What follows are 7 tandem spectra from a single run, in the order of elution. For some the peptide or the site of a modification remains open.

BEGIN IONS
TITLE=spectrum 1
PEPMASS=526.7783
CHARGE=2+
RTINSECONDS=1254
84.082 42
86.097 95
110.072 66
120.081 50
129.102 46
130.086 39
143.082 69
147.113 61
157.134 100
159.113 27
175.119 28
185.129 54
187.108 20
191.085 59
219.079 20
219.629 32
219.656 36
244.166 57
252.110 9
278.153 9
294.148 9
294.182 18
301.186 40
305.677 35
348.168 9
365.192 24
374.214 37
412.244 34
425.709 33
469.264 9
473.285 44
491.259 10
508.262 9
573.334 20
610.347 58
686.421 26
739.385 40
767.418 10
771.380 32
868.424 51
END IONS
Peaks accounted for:
mz,ion
175.119,y1+ +R
374.214,y3+ +QA
473.285,y4+ +V
610.347,y5+ +H
305.677,y5++
739.385,y6+ +E
868.424,y7+ +E
491.259,y8++ +L
185.129,b2+ +AL
425.709,y7-H2O++
157.134,a2+
365.192,internal HVQ
86.097,immonium L/I
110.072,immonium H
Proposed peptide: ALEEHVQAR 99%

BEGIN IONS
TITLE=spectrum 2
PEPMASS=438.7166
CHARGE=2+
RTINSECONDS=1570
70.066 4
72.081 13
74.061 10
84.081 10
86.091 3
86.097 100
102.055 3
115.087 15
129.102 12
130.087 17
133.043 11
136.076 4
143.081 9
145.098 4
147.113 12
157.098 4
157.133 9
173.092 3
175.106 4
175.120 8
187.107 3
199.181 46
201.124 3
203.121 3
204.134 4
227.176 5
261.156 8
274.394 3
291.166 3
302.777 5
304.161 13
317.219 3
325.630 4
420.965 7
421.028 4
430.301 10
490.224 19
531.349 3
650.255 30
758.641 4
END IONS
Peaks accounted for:
mz,ion
175.120,y1+ +R
304.161,y2+ +E
490.224,y4+ +GE
650.255,y5+ +C[+57.0215]
325.630,y5++
227.176,b2+ +LL
199.181,a2+
86.097,immonium L/I
102.055,immonium E
133.043,immonium C(cam)
Proposed peptide: LLC[+57.0215]GEER 90%

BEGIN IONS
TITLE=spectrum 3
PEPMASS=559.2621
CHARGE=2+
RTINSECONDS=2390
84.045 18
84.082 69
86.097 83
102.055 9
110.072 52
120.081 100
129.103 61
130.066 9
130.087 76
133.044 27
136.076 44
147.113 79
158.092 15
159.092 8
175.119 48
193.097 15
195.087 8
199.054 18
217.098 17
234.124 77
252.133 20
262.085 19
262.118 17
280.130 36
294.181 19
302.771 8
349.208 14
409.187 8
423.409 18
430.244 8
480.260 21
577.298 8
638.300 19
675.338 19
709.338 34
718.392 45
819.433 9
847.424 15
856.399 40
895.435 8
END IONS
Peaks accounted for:
mz,ion
147.113,y1+ +K
349.208,y3+ +TT
638.300,y6+ +SSD
709.338,y7+ +A
856.399,y8+ +F
262.118,b2+ +NF
409.187,b3+ +F
129.103,y1-H2O+
130.087,y1-NH3+
234.124,a2+
84.082,immonium K-NH3
120.081,immonium F
Proposed peptide: NFFASSDTTK 99%

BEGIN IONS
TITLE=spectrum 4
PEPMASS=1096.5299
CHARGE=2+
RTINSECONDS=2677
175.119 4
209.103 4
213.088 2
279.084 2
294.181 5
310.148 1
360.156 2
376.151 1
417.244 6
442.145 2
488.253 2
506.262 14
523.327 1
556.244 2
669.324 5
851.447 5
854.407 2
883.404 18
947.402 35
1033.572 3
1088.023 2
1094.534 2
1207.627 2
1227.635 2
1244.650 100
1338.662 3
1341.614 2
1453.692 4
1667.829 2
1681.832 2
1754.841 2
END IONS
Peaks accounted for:
mz,ion
175.119,y1+ +R
851.447,y7+
1094.534,y9+ +NE
1207.627,y10+ +L
1338.662,y11+ +M
1453.692,y12+ +D
1667.829,y14+ +TI
1754.841,y15+ +S
209.103,b2+ +AH
310.148,b3+ +T
854.407,b8+
1341.614,b12+
1088.023,prec-NH3++
Proposed peptide: AHTQSTIDMLNEPQNSLHR 90%

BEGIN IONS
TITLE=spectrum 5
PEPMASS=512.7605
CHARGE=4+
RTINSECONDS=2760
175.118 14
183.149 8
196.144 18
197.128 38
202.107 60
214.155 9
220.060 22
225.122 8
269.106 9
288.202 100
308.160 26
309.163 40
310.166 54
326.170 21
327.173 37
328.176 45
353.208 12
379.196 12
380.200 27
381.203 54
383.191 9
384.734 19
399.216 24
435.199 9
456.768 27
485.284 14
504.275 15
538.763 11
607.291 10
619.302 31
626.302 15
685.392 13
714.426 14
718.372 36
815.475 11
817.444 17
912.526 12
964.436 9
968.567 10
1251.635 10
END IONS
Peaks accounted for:
mz,ion
175.118,y1+ +R
288.202,y2+ +I
504.275,y4+ +TD
619.302,y5+ +D
718.372,y6+ +V
817.444,y7+ +V
1251.635,y11+
225.122,b2-NH3+
326.170,b3-NH3+
538.763,b10-H2O++
607.291,b11-H2O++
214.155,a2+
435.199,internal HPEA
Proposed peptide: QITSVMHPEAHVVDTDIR 90%

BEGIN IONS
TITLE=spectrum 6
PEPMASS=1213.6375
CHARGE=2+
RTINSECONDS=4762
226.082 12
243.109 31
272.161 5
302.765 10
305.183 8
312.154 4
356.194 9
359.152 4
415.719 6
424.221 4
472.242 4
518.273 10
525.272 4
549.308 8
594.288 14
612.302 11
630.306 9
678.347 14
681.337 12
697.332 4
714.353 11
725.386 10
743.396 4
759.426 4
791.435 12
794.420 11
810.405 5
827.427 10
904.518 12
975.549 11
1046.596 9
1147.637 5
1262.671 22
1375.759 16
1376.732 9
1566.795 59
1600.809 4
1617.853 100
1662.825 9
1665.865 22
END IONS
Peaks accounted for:
mz,ion
518.273,y4+
681.337,y5+ +Y
794.420,y6+ +L
1566.795,y13+
1665.865,y14+ +V
272.161,b3+ +SAL
630.306,b7-H2O+
743.396,b8-H2O+
312.154,internal PVD
Proposed peptide: SALSTTSIVPVDLNAYLYWNAK 90%

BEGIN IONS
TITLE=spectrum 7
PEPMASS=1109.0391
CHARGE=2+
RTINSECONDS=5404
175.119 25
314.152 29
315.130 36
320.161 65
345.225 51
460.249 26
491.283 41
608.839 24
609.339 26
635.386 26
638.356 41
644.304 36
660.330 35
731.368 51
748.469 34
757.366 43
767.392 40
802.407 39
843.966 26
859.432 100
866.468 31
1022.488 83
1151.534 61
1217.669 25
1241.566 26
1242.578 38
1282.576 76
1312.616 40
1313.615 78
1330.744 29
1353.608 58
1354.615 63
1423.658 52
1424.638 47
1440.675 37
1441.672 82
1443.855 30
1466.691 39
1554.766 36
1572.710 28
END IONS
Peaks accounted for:
mz,ion
757.366,y6+
1572.710,y13+
1440.675,y12-NH3+
314.152,b3-H2O+
Proposed peptide: MLSVTIDDLQC[+57.0215]AIENYFGK 60%; alternatively AGGAGRSSSGWSWPRMPWQR 10%
Different peptides fit this precursor.
Likely also present: ILGTHIIGPGAGELINEAVLAMEYGAAAEDVAR [z=3] - y1+ 175.119, y3+ 345.225, y4+ 460.249, b6+ 635.386, y6+ 660.330, y7+ 731.368, b7+ 748.469, y8+ 802.407, y9+ 859.432, y10+ 1022.488, y11+ 1151.534, y12+ 1282.576, y13+ 1353.608, y14+ 1466.691

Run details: Species of origin: Drosophila melanogaster. Sample details: material: flight muscle. The sample was digested using trypsin. MS instrument: Q Exactive HF | fragmentation: HCD.